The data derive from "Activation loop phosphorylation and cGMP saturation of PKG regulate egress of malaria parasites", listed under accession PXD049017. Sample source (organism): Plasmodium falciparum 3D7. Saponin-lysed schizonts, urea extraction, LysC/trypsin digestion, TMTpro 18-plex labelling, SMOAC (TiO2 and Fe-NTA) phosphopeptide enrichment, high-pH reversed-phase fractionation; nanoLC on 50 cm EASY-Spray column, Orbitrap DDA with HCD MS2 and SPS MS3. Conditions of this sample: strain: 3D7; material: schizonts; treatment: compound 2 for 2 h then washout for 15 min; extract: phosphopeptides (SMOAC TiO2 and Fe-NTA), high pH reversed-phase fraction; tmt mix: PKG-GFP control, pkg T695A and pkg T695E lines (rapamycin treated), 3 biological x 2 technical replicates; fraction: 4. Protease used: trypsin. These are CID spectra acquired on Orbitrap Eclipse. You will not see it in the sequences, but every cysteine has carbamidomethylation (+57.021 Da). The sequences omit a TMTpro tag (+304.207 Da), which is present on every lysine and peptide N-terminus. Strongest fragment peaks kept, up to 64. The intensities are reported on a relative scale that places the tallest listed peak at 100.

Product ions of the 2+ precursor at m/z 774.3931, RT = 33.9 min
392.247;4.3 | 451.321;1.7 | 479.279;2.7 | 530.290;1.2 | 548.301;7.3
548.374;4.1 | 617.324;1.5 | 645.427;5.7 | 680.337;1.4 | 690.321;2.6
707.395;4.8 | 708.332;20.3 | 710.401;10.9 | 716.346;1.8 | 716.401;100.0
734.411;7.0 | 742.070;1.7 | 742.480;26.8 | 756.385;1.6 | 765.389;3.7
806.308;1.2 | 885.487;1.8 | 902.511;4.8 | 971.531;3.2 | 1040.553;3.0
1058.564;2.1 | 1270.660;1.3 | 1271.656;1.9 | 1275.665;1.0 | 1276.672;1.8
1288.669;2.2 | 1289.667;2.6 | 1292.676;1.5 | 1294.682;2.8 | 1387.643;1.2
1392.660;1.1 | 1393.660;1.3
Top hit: SSS[+79.9663]CPPPK
Confidence: 98%
Formula: C51[13C]14H109N12[15N]4O22PS | Mass error: +0.3 ppm | Bonds covered: 7 of 7 | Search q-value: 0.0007 | Taxon: Plasmodium falciparum | Neutral mass: 1546.772 Da | Stretches of unproven order: none
Marked peaks:
  392.25 b1
  451.32 y1
  479.28 b2
  548.30 b3-98
  548.37 y2
  645.43 y3
  708.33 b4-98
  742.48 y4
  765.39 p-18^2+
  806.31 b4
  885.49 y5-17
  902.51 y5
  971.53 y6-98
  1058.56 y7-98